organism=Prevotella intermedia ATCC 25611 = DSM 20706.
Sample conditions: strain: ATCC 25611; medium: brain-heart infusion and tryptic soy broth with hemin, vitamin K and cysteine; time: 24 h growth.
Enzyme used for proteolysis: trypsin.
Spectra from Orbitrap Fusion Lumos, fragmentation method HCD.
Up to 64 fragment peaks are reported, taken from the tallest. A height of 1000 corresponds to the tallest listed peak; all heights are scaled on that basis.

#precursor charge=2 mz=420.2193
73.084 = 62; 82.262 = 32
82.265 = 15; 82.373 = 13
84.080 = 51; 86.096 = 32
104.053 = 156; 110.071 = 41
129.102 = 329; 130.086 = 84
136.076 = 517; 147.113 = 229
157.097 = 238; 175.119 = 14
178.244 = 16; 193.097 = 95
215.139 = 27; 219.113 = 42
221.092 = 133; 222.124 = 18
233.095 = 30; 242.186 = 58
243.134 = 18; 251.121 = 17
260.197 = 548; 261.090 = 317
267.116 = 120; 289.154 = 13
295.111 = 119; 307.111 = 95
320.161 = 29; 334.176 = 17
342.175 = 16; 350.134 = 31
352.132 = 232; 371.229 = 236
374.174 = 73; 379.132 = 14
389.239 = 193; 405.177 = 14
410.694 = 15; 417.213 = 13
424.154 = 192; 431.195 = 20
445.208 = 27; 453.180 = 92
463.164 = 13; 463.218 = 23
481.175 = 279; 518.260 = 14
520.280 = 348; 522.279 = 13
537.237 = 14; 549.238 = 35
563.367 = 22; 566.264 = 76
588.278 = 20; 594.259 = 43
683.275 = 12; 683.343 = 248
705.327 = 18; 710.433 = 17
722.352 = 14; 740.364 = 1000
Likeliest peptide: VGYMELK (very strong)
Formula: C38H62N8O11S
Calculated mass: 838.4259 Da
Precursor mass error: -2.2 ppm
Cleavages seen: 6 of 6
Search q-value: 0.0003
Stretches of unproven order: none
Labelled peaks: {"740.364": "y6+", "260.197": "y2+", "136.076": "imm. Y", "520.280": "y4+", "129.102": "a2+", "261.090": "int ME", "481.175": "int GYME", "683.343": "y5+", "157.097": "b2+", "371.229": "y3-H2O+", "352.132": "int GYM", "147.113": "y1+", "389.239": "y3+", "424.154": "int YME", "104.053": "imm. M", "221.092": "int GY", "267.116": "int YM-CO", "295.111": "int YM", "193.097": "int GY-CO", "130.086": "y1-NH3+", "374.174": "int MEL", "242.186": "y2-H2O+", "84.080": "imm. K-NH3", "86.096": "imm. L/I", "233.095": "int ME-CO", "320.161": "b3+", "215.139": "int EL-CO", "243.134": "int EL", "342.175": "y5++", "722.352": "y6-H2O+", "537.237": "int YMEL"}